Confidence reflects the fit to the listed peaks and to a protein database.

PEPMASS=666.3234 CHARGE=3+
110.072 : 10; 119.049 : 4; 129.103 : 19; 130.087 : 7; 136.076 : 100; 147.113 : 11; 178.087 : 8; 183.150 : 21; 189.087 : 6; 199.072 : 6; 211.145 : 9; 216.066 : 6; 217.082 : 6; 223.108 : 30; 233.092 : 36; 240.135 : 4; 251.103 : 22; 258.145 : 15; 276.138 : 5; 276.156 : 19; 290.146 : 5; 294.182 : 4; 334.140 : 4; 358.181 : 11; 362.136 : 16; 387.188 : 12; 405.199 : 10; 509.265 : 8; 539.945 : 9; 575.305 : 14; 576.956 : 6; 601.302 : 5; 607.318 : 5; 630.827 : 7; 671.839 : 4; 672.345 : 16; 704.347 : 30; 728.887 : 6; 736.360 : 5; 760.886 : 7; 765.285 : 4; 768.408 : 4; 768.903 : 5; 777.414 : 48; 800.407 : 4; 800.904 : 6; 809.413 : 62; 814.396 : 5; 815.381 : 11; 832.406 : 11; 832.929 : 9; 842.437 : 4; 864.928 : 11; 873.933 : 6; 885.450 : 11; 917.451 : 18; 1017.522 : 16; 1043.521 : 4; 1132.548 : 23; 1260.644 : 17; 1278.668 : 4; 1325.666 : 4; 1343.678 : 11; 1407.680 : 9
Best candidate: YSEPIM(ox)KDGKQEGIEEK (prob. 0.99)
Mass error: +1.2 ppm; Intensity explained: 86%; Bonds covered: 14 of 16; Observed mass: 1995.948 Da
Fragment assignments: 129.10 y1-H2O | 130.09 y1-NH3 | 136.08 imm. Y | 147.11 y1 | 183.15 int. PI-CO | 189.09 int. SE-CO | 199.07 int. SE-H2O | 211.15 int. PI | 217.08 int. SE | 223.11 a2 | 233.09 b2-H2O | 251.10 b2 | 258.15 y2-H2O | 276.14 int. M(ox)K | 276.16 y2 | 358.18 int. PIM(ox) | 362.14 b3-H2O | 387.19 y3-H2O | 405.20 y3 | 509.27 y9 2+ | 539.95 y14 3+ | 575.31 y5 | 601.30 int. PIM(ox)KD | 630.83 y11 2+ | 704.35 y6 | 728.89 y13-CH4SO 2+ | 760.89 y13 2+ | 777.41 y14-CH4SO 2+ | 800.41 y14-H2O 2+ | 800.90 y14-NH3 2+ | 809.41 y14 2+ | 814.40 y7-H2O | 815.38 y7-NH3 | 832.41 y7 | 864.93 y15-H2O 2+ | 873.93 y15 2+ | 885.45 y16-CH4SO 2+ | 917.45 y16 2+ | 1017.52 y9 | 1132.55 y10 | 1260.64 y11 | 1343.68 y12-CH4SO | 1407.68 y12

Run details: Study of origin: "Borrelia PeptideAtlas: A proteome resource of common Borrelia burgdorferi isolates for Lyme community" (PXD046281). The origin of the sample is Borreliella burgdorferi. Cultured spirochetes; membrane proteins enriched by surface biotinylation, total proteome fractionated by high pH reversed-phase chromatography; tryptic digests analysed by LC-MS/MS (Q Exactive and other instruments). The sample: run type: fraction series; strain: B31-5A4; extract: total proteome, high pH reversed-phase fractionation; fraction: fraction 7.